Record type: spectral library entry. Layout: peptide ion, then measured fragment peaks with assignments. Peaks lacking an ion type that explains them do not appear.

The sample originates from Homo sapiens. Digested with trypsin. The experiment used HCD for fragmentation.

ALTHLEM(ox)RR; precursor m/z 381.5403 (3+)
110.072; 224 "immonium H"
157.133; 641 "a2"
175.119; 171 "y1"
185.128; 151 "b2"
207.632; 83 "y3-CH4SO^2+"
239.113; 168 "int(TH)"
239.630; 45 "y3^2+"
286.484; 111 "y6^3+"
320.166; 113 "y7^3+"
328.695; 42 "y5-CH4SO^2+"
352.195; 52 "int(LTH)"
357.860; 121 "y8^3+"
360.207; 109 "parent-CH4SO^3+"
360.693; 153 "y5^2+"
375.538; 50 "parent-H2O^3+"
397.225; 284 "y6-CH4SO^2+"
429.225; 262 "y6^2+"
447.748; 999 "y7-CH4SO^2+"
470.739; 38 "y7-H2O^2+"
471.232; 33 "y7-NH3^2+"
479.747; 975 "y7^2+"
504.287; 149 "y8-CH4SO^2+"
536.289; 161 "y8^2+"
656.382; 40 "y5-CH4SO"
ID confidence: near certain

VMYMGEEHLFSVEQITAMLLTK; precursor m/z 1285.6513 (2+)
147.114; 183 "y1"
231.118; 343 "b2"
248.163; 693 "y2"
361.247; 699 "y3"
394.183; 359 "b3"
474.333; 625 "y4"
605.374; 471 "y5"
676.414; 348 "y6"
777.464; 531 "y7"
840.338; 185 "b7"
840.878; 267 "b14^2+"
897.426; 214 "b15^2+"
938.941; 320 "b16-H2O^2+"
947.948; 237 "b16^2+"
949.397; 343 "a8"
974.461; 448 "b17-H2O^2+"
977.391; 944 "b8"
1018.614; 244 "y9"
1062.487; 283 "a9"
1089.059; 209 "y19^2+"
1089.565; 306 "y19^2+ M+1"
1090.478; 999 "b9"
1147.656; 462 "y10"
1170.596; 352 "y20^2+"
1237.549; 789 "b10"
1246.727; 185 "y11"
1276.645; 327 "parent-H2O^2+"
1277.142; 588 "parent-NH3^2+"
1324.586; 190 "b11"
1333.754; 611 "y12"
1405.641; 234 "b12-H2O"
1406.653; 261 "b12-H2O M+1"
1423.654; 271 "b12"
1480.821; 894 "y13"
1552.687; 267 "b13"
1593.914; 370 "y14"
1680.768; 235 "b14"
1730.971; 322 "y15"
1793.836; 255 "b15"
ID confidence: near certain

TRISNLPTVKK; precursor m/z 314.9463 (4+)
129.102; 733 "y1-H2O"
130.087; 142 "y1-NH3"
147.112; 199 "y1"
171.113; 141 "int(PT-CO)"
181.097; 169 "int(PT-H2O)"
199.107; 209 "int(PT)"
202.081; 228 "int(SN)"
228.169; 177 "int(VK)"
240.145; 171 "b2-H2O"
241.128; 999 "b2-NH3"
257.197; 120 "y2-H2O"
258.155; 864 "b2"
275.206; 328 "y2"
277.686; 231 "y5-H2O^2+"
280.166; 162 "int(PTV-H2O)"
286.691; 917 "y5^2+"
298.176; 123 "int(PTV)"
371.238; 353 "b3"
374.275; 154 "y3"
440.259; 222 "b4-H2O"
458.267; 246 "b4"
471.269; 151 "int(RISN)"
475.322; 616 "y4"
554.369; 120 "y5-H2O"
572.311; 506 "b5"
572.378; 826 "y5"
ID confidence: near certain

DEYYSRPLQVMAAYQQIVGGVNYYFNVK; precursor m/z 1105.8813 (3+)
101.071; 93 "immonium Q"
136.076; 374 "immonium Y"
245.077; 108 "b2"
257.125; 120 "int(QQ)"
292.130; 182 "int(YQ)"
360.225; 156 "y3"
408.141; 105 "b3"
420.188; 148 "int(YQQ)"
491.225; 92 "int(AYQQ)"
507.293; 267 "y4"
576.772; 99 "b9^2+"
626.304; 325 "b10^2+"
670.356; 211 "y5"
691.824; 102 "b11^2+"
727.345; 317 "b12^2+"
727.845; 354 "b12^2+ M+1"
762.862; 204 "b13^2+"
814.340; 236 "b6"
833.419; 145 "y6"
947.466; 326 "y7"
972.457; 205 "b16^2+"
1024.475; 96 "b8"
1028.995; 91 "b17^2+"
1046.530; 85 "y8"
1103.550; 286 "y9"
1152.535; 240 "b9"
1160.577; 999 "y10"
1251.606; 265 "b10"
1259.644; 764 "y11"
1372.728; 241 "y12"
1382.643; 180 "b11"
1453.685; 230 "b12"
1496.725; 100 "a13"
1524.718; 363 "b13"
1687.778; 150 "b14"
ID confidence: near certain

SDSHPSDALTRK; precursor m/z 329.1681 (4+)
110.072; 834 "immonium H"
129.103; 559 "y1-H2O"
130.087; 295 "y1-NH3"
147.113; 382 "y1"
157.098; 125 "int(PS-CO)"
185.092; 115 "int(PS)"
225.099; 426 "int(SH)"
294.696; 213 "y5^2+"
300.121; 155 "int(PSD)"
322.116; 165 "int(DSH-H2O)"
340.126; 204 "int(DSH)"
395.726; 121 "y7^2+"
404.263; 999 "y3"
435.248; 129 "y8-H2O^2+"
444.252; 299 "y8^2+"
517.347; 417 "y4"
524.211; 118 "b5"
588.386; 204 "y5"
703.411; 126 "y6"
790.443; 278 "y7"
ID confidence: near certain

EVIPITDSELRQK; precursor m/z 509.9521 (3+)
102.056; 42 "a1"
129.103; 117 "y1-H2O"
130.087; 59 "y1-NH3"
147.113; 130 "y1"
183.150; 498 "int(IP-CO)"
201.124; 397 "a2"
211.109; 98 "b2-H2O"
211.145; 208 "int(IP)"
215.139; 40 "int(IT)"
229.119; 233 "b2"
312.191; 52 "int(PIT)"
380.722; 65 "y6^2+"
396.221; 373 "y10^3+"
427.219; 51 "int(PITD)"
488.758; 248 "y8^2+"
544.361; 70 "y4"
545.299; 142 "y9^2+"
584.823; 73 "y10-H2O^2+"
585.320; 76 "y10-NH3^2+"
593.827; 999 "y10^2+"
650.371; 135 "y11^2+"
673.396; 38 "y5"
760.437; 118 "y6"
875.465; 88 "y7"
976.509; 359 "y8"
1089.583; 36 "y9"
ID confidence: very likely